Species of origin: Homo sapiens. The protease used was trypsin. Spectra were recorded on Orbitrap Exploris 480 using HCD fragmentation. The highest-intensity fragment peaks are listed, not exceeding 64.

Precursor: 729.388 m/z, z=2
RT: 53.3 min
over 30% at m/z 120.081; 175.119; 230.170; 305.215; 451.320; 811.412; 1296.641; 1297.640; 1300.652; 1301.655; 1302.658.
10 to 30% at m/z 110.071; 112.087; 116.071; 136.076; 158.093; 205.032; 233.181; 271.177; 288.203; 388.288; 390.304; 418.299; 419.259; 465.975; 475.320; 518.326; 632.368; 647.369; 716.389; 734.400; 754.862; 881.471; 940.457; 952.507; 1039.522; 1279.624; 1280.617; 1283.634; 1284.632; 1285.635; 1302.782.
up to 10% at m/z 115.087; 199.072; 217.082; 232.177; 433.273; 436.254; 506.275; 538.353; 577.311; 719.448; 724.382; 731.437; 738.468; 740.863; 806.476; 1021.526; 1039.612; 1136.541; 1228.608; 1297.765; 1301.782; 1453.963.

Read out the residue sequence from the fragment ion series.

The precursor at m/z 729.388, charge 2+, has a neutral mass of 1456.761 Da.

y series from the C-terminal end, starting value H2O + H+ (19.018):
y1 175.119: +156.101 = R
y2 288.203: +113.084 = L/I
y4 506.275: +218.072 = a gap, perhaps A + M(+15.99), or M + S
y5 577.311: +71.036 = A
y6 724.382: +147.071 = F
y7 811.412: +87.030 = S
y8 940.457: +129.045 = E
Mass difference, last y ion to MH+: 517.31 = a gap, perhaps G + R, or N + V, after taking off the terminal +304.21

b series | from N-terminus | start H+ (1.007):
b1 419.259: +418.252 = N with the terminal +304.21
b2 518.326: +99.067 = V
b3 647.369: +129.043 = E
b4 734.400: +87.031 = S
b5 881.471: +147.071 = F
b6 952.507: +71.036 = A

Combined: (tmtpro)-NVESFA{218.072}LR. These steps give only the mass of each gap. Each L may be isoleucine.

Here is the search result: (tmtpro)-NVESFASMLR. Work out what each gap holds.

SM accounts for the 218.072 gap (calc. 218.073).
Total: 1456.767 Da calculated, 1456.761 Da from the precursor.

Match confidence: 99%
Peak labels: {"175.119": "y1", "288.203": "y2", "506.275": "y4", "577.311": "y5", "724.382": "y6", "811.412": "y7", "940.457": "y8", "419.259": "b1", "518.326": "b2", "647.369": "b3", "734.400": "b4", "881.471": "b5", "952.507": "b6", "158.093": "y1-NH3", "271.177": "y2-NH3", "716.389": "b4-H2O", "1021.526": "b7-H2O", "112.087": "imm. R-NH3", "120.081": "imm. F", "305.215": "tag ion"}